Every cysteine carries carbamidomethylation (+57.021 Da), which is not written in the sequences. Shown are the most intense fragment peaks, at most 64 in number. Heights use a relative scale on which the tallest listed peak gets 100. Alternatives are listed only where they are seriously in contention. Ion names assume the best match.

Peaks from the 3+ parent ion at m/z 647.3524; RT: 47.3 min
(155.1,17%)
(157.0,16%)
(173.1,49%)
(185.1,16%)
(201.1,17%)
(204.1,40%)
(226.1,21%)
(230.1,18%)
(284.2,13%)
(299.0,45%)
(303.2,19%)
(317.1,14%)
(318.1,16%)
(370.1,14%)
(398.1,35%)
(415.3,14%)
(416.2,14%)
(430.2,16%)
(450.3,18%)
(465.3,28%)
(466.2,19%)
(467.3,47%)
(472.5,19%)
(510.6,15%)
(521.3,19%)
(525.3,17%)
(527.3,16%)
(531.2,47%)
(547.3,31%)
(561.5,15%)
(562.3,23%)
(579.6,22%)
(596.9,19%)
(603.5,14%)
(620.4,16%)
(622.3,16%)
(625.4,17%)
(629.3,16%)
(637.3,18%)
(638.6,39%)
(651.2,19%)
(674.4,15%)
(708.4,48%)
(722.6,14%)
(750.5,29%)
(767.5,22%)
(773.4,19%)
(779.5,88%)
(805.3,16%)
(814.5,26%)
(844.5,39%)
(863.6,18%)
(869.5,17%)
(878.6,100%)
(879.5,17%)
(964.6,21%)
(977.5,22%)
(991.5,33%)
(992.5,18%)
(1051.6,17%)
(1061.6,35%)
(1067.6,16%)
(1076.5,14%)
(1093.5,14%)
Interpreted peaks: 155.1 = y1 +K(+8), 370.1 = y3 +QS, 467.3 = y4 +P, 603.5 = y5 +K(+8), 750.5 = y6 +F, 863.6 = y7 +I, 964.6 = y8 +T, 1061.6 = y9 +P, 531.2 = y9(2+), 708.4 = y13(2+), 814.5 = y15(2+) +PD, 878.6 = y16(2+) +Q, 185.1 = b2 +SP, 525.3 = b5 +QPD, 622.3 = b6 +P, 450.3 = y4-NH3
Potential peptides:
1) SPQPDPVGTPTIFK(+8)PQSK(+8)	confident
Modifications: a heavy SILAC label on K14 and a heavy SILAC label on K18; Precursor mass error: -1.7 ppm; Intensity explained: 31%; From protein: Proliferation marker protein Ki-67 (MKI67, P46013); Taxon: Homo sapiens; Measured neutral mass: 1939.035 Da

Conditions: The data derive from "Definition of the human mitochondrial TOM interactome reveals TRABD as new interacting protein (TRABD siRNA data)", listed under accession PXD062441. Sample organism: Homo sapiens. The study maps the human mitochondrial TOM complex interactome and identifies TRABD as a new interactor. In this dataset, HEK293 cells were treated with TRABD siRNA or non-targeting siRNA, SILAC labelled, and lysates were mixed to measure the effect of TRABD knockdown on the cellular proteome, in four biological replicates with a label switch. Experimental condition: strain: HEK293 Flp-In T-REx; material: whole cell lysate; medium: SILAC DMEM high glucose with 10% dialyzed FBS; time: 72 h after siRNA transfection; silac mix: TRABD siRNA versus non-targeting siRNA. Digested with trypsin. Spectra were acquired by HCD fragmentation; the instrument was Orbitrap Ascend. Fragments were measured at unit resolution, so match them within 0.5 m/z.